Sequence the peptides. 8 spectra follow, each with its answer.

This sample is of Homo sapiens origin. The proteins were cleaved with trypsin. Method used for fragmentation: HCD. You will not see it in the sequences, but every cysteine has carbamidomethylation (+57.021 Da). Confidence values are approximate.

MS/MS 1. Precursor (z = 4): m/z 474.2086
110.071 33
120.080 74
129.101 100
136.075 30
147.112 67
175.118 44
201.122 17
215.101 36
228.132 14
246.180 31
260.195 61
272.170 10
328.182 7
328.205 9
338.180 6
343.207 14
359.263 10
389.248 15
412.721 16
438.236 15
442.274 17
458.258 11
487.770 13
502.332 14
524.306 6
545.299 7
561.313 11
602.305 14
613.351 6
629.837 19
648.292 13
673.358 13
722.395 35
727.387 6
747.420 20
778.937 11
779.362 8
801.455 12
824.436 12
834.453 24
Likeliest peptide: CEKCDTEFPNFKYR, probability 90%
Elemental formula: C82H120N22O26S2 | Theoretical neutral mass: 1892.8186 Da | Precursor error: -7.0 ppm | Intensity explained: 21% | Protein: Replication protein A 70 kDa DNA-binding subunit (RPA1, P27694) | Organism: Homo sapiens
Ion assignments:
110.071 33 unknown
120.080 74 F immonium
129.101 100 unknown
136.075 30 Y immonium
147.112 67 unknown
175.118 44 y1
201.122 17 unknown
215.101 36 unknown
228.132 14 unknown
246.180 31 unknown
260.195 61 unknown
272.170 10 unknown
328.182 7 unknown
328.205 9 unknown
338.180 6 y2
343.207 14 unknown
359.263 10 unknown
389.248 15 unknown
412.721 16 y6^2
438.236 15 unknown
442.274 17 unknown
458.258 11 unknown
487.770 13 unknown
502.332 14 unknown
524.306 6 unknown
545.299 7 unknown
561.313 11 unknown
602.305 14 unknown
613.351 6 unknown
629.837 19 unknown
648.292 13 unknown
673.358 13 unknown
722.395 35 unknown
727.387 6 y5
747.420 20 unknown
778.937 11 unknown
779.362 8 unknown
801.455 12 unknown
824.436 12 y6
834.453 24 unknown

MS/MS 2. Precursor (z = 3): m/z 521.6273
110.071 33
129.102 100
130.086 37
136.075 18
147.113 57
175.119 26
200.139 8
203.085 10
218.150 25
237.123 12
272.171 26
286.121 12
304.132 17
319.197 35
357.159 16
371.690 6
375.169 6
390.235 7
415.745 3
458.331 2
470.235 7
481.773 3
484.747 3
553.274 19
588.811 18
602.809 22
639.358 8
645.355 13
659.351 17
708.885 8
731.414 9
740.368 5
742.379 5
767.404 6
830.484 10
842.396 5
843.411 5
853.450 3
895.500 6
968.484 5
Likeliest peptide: LYREYKDHVLVK, probability 99%
Elemental formula: C73H115N19O19 | Theoretical neutral mass: 1561.8617 Da | Precursor error: -1.0 ppm | Intensity explained: 51% | Protein: General transcription factor 3C polypeptide 1 (GTF3C1, Q12789) | Organism: Homo sapiens
Ion assignments:
110.071 33 H immonium
129.102 100 y1-H2O
130.086 37 y1-NH3
136.075 18 Y immonium
147.113 57 y1
175.119 26 unknown
200.139 8 unknown
203.085 10 unknown
218.150 25 unknown
237.123 12 unknown
272.171 26 unknown
286.121 12 unknown
304.132 17 unknown
319.197 35 unknown
357.159 16 unknown
371.690 6 unknown
375.169 6 unknown
390.235 7 unknown
415.745 3 unknown
458.331 2 y4
470.235 7 unknown
481.773 3 unknown
484.747 3 b7^2
553.274 19 b8^2
588.811 18 unknown
602.809 22 b9^2
639.358 8 unknown
645.355 13 unknown
659.351 17 b10^2
708.885 8 b11^2
731.414 9 unknown
740.368 5 unknown
742.379 5 unknown
767.404 6 unknown
830.484 10 unknown
842.396 5 unknown
843.411 5 unknown
853.450 3 b6
895.500 6 unknown
968.484 5 b7

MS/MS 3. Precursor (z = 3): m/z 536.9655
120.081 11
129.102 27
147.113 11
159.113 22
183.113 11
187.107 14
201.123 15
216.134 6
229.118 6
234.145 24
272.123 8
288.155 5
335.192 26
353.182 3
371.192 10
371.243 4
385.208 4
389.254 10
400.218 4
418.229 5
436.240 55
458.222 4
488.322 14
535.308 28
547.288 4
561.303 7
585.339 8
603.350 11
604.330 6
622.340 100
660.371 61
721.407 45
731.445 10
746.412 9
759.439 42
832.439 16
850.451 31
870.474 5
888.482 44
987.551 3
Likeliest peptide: KFIVDGVEVSVTTSK, probability 99%
Elemental formula: C72H121N17O24 | Theoretical neutral mass: 1607.8770 Da | Precursor error: -1.5 ppm | Intensity explained: 96% | Protein: STE20-like serine/threonine-protein kinase (SLK, Q9H2G2) | Organism: Homo sapiens
Ion assignments:
120.081 11 F immonium
129.102 27 y1-H2O
147.113 11 y1
159.113 22 internal VS-CO
183.113 11 internal VT-H2O
187.107 14 internal VS
201.123 15 internal VT
216.134 6 y2-H2O
229.118 6 internal VE
234.145 24 y2
272.123 8 internal VDG
288.155 5 internal SVT
335.192 26 y3
353.182 3 unknown
371.192 10 internal VDGV
371.243 4 b3-H2O
385.208 4 internal IVDG
389.254 10 b3
400.218 4 unknown
418.229 5 y4-H2O
436.240 55 y4
458.222 4 unknown
488.322 14 b4
535.308 28 y5
547.288 4 unknown
561.303 7 unknown
585.339 8 b5-H2O
603.350 11 b5
604.330 6 y6-H2O
622.340 100 y6
660.371 61 b6
721.407 45 y7
731.445 10 a7
746.412 9 unknown
759.439 42 b7
832.439 16 y8-H2O
850.451 31 y8
870.474 5 b8-H2O
888.482 44 b8
987.551 3 b9

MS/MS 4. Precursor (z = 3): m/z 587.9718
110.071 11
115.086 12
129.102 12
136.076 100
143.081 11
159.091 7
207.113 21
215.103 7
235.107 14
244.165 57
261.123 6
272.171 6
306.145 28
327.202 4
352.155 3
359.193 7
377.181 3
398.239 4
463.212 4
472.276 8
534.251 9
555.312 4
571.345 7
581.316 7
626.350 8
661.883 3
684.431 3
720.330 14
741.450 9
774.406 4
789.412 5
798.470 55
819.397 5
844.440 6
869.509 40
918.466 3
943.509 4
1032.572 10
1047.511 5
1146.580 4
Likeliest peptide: VDVSSKVEVVWADNSK, probability 90%
Elemental formula: C77H124N20O27 | Theoretical neutral mass: 1760.8945 Da | Precursor error: -0.5 ppm | Intensity explained: 16% | Protein: (E3-independent) E2 ubiquitin-conjugating enzyme (UBE2O, Q9C0C9) | Organism: Homo sapiens
Ion assignments:
110.071 11 unknown
115.086 12 unknown
129.102 12 y1-H2O
136.076 100 unknown
143.081 11 unknown
159.091 7 W immonium
207.113 21 unknown
215.103 7 b2
235.107 14 unknown
244.165 57 unknown
261.123 6 unknown
272.171 6 unknown
306.145 28 unknown
327.202 4 unknown
352.155 3 y6-NH3^2
359.193 7 unknown
377.181 3 unknown
398.239 4 unknown
463.212 4 y4
472.276 8 unknown
534.251 9 y5
555.312 4 unknown
571.345 7 unknown
581.316 7 unknown
626.350 8 unknown
661.883 3 unknown
684.431 3 unknown
720.330 14 y6
741.450 9 unknown
774.406 4 y14^2
789.412 5 unknown
798.470 55 unknown
819.397 5 y7
844.440 6 b8
869.509 40 unknown
918.466 3 y8
943.509 4 b9
1032.572 10 unknown
1047.511 5 y9
1146.580 4 y10

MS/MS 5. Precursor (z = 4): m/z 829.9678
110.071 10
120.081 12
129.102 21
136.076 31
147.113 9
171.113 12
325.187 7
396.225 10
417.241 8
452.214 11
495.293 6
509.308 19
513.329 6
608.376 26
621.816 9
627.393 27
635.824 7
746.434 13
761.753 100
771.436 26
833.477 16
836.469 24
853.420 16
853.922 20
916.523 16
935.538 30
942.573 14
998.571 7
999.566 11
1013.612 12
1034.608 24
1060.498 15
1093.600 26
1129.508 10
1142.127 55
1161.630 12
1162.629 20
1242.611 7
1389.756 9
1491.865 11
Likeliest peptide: VPVQALPMVVPPQEPDKPPANVATTLPIRNK, probability 90%
Elemental formula: C150H250N40O42S | Theoretical neutral mass: 3315.8377 Da | Precursor error: +1.3 ppm | Intensity explained: 65% | Protein: Ankyrin repeat domain-containing protein 17 (ANKRD17, O75179) | Organism: Homo sapiens
Ion assignments:
110.071 10 unknown
120.081 12 unknown
129.102 21 y1-H2O
136.076 31 unknown
147.113 9 y1
171.113 12 internal VA
325.187 7 internal PVQ
396.225 10 internal PVQA
417.241 8 unknown
452.214 11 internal PPQE
495.293 6 b5
509.308 19 internal PVQAL
513.329 6 unknown
608.376 26 b6
621.816 9 unknown
627.393 27 y5
635.824 7 unknown
746.434 13 y14^2
761.753 100 y21^3
771.436 26 unknown
833.477 16 unknown
836.469 24 b8
853.420 16 unknown
853.922 20 unknown
916.523 16 y17^2
935.538 30 b9
942.573 14 y8
998.571 7 unknown
999.566 11 unknown
1013.612 12 y9
1034.608 24 b10
1060.498 15 unknown
1093.600 26 y20^2
1129.508 10 unknown
1142.127 55 y21^2
1161.630 12 unknown
1162.629 20 unknown
1242.611 7 unknown
1389.756 9 unknown
1491.865 11 y14

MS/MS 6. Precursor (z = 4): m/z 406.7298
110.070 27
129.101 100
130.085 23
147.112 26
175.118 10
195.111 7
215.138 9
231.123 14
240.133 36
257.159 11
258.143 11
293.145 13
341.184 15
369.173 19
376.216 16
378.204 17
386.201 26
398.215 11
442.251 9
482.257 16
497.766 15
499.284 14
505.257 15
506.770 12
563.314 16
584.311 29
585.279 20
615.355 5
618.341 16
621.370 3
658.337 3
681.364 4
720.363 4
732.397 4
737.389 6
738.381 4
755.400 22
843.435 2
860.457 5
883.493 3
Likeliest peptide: KQEILEKHIETQK, probability 99%
Elemental formula: C71H122N20O23 | Theoretical neutral mass: 1622.8992 Da | Precursor error: -5.6 ppm | Intensity explained: 74% | Protein: RNA-binding protein 26 (RBM26, Q5T8P6) | Organism: Homo sapiens
Ion assignments:
110.070 27 H immonium
129.101 100 y1-H2O
130.085 23 y1-NH3
147.112 26 y1
175.118 10 unknown
195.111 7 unknown
215.138 9 unknown
231.123 14 unknown
240.133 36 b2-NH3
257.159 11 b2
258.143 11 y2-NH3
293.145 13 unknown
341.184 15 unknown
369.173 19 b3-NH3
376.216 16 y3
378.204 17 y6^2
386.201 26 b3
398.215 11 unknown
442.251 9 y7^2
482.257 16 b4-NH3
497.766 15 y8-H2O^2
499.284 14 b4
505.257 15 y4
506.770 12 y8^2
563.314 16 y9^2
584.311 29 unknown
585.279 20 unknown
615.355 5 unknown
618.341 16 y5
621.370 3 unknown
658.337 3 unknown
681.364 4 unknown
720.363 4 unknown
732.397 4 unknown
737.389 6 y6-H2O
738.381 4 unknown
755.400 22 y6
843.435 2 unknown
860.457 5 unknown
883.493 3 y7

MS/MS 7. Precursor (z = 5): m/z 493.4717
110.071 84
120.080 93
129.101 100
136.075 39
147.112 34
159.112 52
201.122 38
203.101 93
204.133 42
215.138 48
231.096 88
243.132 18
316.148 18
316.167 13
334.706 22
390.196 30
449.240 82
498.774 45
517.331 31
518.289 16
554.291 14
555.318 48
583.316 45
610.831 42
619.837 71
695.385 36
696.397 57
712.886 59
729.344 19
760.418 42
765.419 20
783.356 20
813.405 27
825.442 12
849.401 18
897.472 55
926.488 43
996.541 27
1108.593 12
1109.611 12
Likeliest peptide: TELPRDTLLSVEIVHELKGEGK, probability 99%
Elemental formula: C108H183N29O36 | Theoretical neutral mass: 2462.3381 Da | Precursor error: -6.5 ppm | Intensity explained: 76% | Protein: Cap-specific mRNA (nucleoside-2'-O-)-methyltransferase 1 (CMTR1, Q8N1G2) | Organism: Homo sapiens
Ion assignments:
110.071 84 H immonium
120.080 93 unknown
129.101 100 y1-H2O
136.075 39 unknown
147.112 34 y1
159.112 52 unknown
201.122 38 internal LS
203.101 93 a2
204.133 42 y2
215.138 48 internal TL
231.096 88 b2
243.132 18 internal EL
316.148 18 y3-NH3
316.167 13 unknown
334.706 22 unknown
390.196 30 y4
449.240 82 y8^2
498.774 45 y9^2
517.331 31 unknown
518.289 16 y5
554.291 14 unknown
555.318 48 y10^2
583.316 45 internal PRDTL
610.831 42 y11-H2O^2
619.837 71 y11^2
695.385 36 unknown
696.397 57 internal PRDTLL
712.886 59 y13^2
729.344 19 unknown
760.418 42 y7
765.419 20 unknown
783.356 20 unknown
813.405 27 b7
825.442 12 unknown
849.401 18 unknown
897.472 55 y8
926.488 43 b8
996.541 27 y9
1108.593 12 b10-H2O
1109.611 12 unknown

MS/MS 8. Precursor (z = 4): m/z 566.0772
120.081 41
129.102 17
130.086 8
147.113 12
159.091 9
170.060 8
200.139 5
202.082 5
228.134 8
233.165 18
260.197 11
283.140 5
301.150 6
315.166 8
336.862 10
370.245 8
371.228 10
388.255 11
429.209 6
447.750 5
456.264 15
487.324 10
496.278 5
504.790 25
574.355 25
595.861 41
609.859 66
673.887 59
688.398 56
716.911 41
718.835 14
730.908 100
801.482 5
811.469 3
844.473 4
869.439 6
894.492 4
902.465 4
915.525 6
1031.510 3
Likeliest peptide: WIRDALRPPLQNINSVQLK, probability 99%
Elemental formula: C102H169N31O27 | Theoretical neutral mass: 2260.2804 Da | Precursor error: -0.3 ppm | Intensity explained: 72% | Protein: Cytoskeleton-associated protein 5 (CKAP5, Q14008) | Organism: Homo sapiens
Ion assignments:
120.081 41 unknown
129.102 17 y1-H2O
130.086 8 y1-NH3
147.113 12 y1
159.091 9 W immonium
170.060 8 unknown
200.139 5 internal NI-CO
202.082 5 internal NS
228.134 8 internal NI
233.165 18 unknown
260.197 11 y2
283.140 5 internal NSV-H2O
301.150 6 internal NSV
315.166 8 internal INS
336.862 10 b8^3
370.245 8 y3-H2O
371.228 10 y3-NH3
388.255 11 y3
429.209 6 internal NINS
447.750 5 b7-NH3^2
456.264 15 unknown
487.324 10 y4
496.278 5 b8-NH3^2
504.790 25 b8^2
574.355 25 y5
595.861 41 unknown
609.859 66 b10^2
673.887 59 b11^2
688.398 56 y6
716.911 41 unknown
718.835 14 unknown
730.908 100 b12^2
801.482 5 y7
811.469 3 unknown
844.473 4 b14^2
869.439 6 unknown
894.492 4 b7-NH3
902.465 4 unknown
915.525 6 y8
1031.510 3 unknown